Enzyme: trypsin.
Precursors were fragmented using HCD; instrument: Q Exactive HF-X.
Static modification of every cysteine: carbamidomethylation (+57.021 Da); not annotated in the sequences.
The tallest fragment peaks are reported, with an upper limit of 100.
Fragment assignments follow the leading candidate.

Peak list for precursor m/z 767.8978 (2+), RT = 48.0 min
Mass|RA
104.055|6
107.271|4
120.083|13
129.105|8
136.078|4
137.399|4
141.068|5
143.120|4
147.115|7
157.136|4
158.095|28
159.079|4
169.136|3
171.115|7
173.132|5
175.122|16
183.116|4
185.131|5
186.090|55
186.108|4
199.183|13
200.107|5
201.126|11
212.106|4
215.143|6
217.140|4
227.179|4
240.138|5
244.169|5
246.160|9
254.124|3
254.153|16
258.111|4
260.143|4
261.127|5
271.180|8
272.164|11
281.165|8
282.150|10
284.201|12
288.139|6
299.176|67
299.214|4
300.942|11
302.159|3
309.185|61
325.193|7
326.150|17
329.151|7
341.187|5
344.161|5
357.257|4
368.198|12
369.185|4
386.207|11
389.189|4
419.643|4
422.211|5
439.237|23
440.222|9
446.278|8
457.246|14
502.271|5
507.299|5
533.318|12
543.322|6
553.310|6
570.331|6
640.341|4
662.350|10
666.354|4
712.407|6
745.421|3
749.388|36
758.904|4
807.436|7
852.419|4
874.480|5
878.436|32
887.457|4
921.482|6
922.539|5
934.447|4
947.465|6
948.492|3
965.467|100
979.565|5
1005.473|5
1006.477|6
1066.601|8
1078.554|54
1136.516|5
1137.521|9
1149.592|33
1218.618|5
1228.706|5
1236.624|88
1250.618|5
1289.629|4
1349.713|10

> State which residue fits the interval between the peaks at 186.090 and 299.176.
The peaks are 113.086 apart, matching leucine or isoleucine (L/I) with residue mass 113.084.

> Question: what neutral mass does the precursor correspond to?
It comes to 1533.781 Da, via (m/z − 1.00728) × 2.

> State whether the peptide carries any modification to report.
No, none to report.

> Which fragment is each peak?
175.12	y1 +R
246.16	y2 +A
446.28	y4 +SI
662.35	y6 +ES
749.39	y7 +S
878.44	y8 +E
965.47	y9 +S
1078.55	y10 +L
1149.59	y11 +A
1236.62	y12 +S
1349.71	y13 +L
186.09	b2 +NA
299.18	b3 +L
386.21	b4 +S
457.25	b5 +A
570.33	b6 +L
1289.63	b13
947.47	y9-H2O
1218.62	y12-H2O
666.35	y13-H2O^2+
281.17	b3-H2O
282.15	b3-NH3
368.20	b4-H2O
369.19	b4-NH3
439.24	b5-H2O
440.22	b5-NH3
553.31	b6-NH3
640.34	b7-NH3
158.10	a2
271.18	a3
141.07	int SA-H2O
157.14	int AL-CO
159.08	int SA
173.13	int LS-CO
183.12	int LS-H2O
185.13	int AL
201.13	int LS
254.15	int ALS-H2O
272.16	int ALS

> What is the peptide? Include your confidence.
NALSALSESESSIAR [secure]

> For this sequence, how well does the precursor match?
The calculated m/z comes out at 767.8890, for an error of +11.4 ppm.

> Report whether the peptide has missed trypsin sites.
No site was missed.